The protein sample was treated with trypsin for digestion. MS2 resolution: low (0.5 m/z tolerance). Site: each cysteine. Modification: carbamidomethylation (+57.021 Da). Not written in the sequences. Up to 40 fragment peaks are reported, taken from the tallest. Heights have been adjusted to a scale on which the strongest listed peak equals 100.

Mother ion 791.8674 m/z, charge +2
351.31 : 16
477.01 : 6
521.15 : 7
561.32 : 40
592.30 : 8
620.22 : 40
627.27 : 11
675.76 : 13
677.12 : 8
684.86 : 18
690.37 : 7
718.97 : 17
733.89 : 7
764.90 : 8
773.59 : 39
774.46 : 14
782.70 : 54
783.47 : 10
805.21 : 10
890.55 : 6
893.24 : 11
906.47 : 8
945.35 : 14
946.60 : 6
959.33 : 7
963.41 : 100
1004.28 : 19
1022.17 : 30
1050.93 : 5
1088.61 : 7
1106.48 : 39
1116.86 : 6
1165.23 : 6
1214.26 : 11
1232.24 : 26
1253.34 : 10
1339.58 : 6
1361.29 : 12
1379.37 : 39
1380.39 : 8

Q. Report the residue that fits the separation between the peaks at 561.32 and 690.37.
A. The gap amounts to 129.05; the matching residue is glutamate (E) at residue mass 129.04.

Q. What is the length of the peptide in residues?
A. It contains 14 residues.

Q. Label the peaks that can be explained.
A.
y3 +FGK	351.31
y5 +PI	561.32
y6 +E	690.37
y7 +D	805.21
y8 +T	906.47
y9 +G	963.41
y10 +E[+14.0157]	1106.48
y11 +F	1253.34
y11++	627.27
y12++ +D	684.86
b4	477.01
b5 +E[+14.0157]	620.22
b6 +G	677.12
b8 +TD	893.24
b9 +E	1022.17
b11 +PI	1232.24
b12 +F	1379.37
y9-H2O	945.35
y10-H2O	1088.61
y12-H2O++	675.76
b9-H2O	1004.28
b11-H2O	1214.26
b12-H2O	1361.29
a5	592.30
precursor-H2O++	782.70
b12 isotope	1380.39

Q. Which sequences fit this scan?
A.
1. DVDFE[+14.0157]GTDEPIFGK - highly likely

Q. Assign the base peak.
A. m/z 963.41 corresponds to y9, i.e. the last 9 residues (GTDEPIFGK), charge 1+.

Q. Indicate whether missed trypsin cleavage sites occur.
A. There are none.